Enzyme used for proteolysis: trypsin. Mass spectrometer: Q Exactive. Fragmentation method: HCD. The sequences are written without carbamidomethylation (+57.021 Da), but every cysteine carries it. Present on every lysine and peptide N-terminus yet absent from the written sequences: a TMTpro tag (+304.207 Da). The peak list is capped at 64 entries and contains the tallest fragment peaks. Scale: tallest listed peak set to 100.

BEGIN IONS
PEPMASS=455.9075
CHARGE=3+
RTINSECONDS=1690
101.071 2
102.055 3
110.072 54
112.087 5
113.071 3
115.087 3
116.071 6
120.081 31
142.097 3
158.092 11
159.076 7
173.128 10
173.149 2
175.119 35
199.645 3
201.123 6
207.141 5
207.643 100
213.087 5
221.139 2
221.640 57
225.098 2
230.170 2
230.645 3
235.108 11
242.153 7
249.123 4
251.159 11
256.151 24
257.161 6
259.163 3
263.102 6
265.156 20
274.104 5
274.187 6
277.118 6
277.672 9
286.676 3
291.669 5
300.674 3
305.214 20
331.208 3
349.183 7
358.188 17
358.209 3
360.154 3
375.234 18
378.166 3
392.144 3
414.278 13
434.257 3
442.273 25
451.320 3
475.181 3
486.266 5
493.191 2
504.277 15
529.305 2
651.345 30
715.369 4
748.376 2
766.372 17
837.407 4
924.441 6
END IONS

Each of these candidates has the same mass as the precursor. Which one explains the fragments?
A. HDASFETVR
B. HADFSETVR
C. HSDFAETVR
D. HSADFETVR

The peptide is HSADFETVR (D). Matching b and y ions: 10 for A, 8 for B, 10 for C and 15 for D.

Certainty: 0.99
Fragment matches: y1 (175.119); y2 (274.187); y3 (375.234); y4 (504.277); y5 (651.345); y6 (766.372); y7 (837.407); y8 (924.441); b1 (442.273); b1++ (221.640); b2 (529.305); b2++ (265.156); b3++ (300.674); b4 (715.369); b4++ (358.188); y1-NH3 (158.092); y2-NH3 (257.161); y3-NH3 (358.209); y4-H2O (486.266); b2-H2O++ (256.151); b3-H2O++ (291.669); b4-H2O++ (349.183); a1 (414.278); internal SA (159.076); internal TV-CO (173.128); internal TV (201.123); internal DF-CO (235.108); internal FE-CO (249.123); internal DF (263.102); internal SAD (274.104); internal FE (277.118); internal FET-H2O (360.154); internal FET (378.166); internal DFE (392.144); internal DFET (493.191); imm. E (102.055); imm. H (110.072); imm. R-NH3 (112.087); imm. F (120.081); cleaved tag (305.214)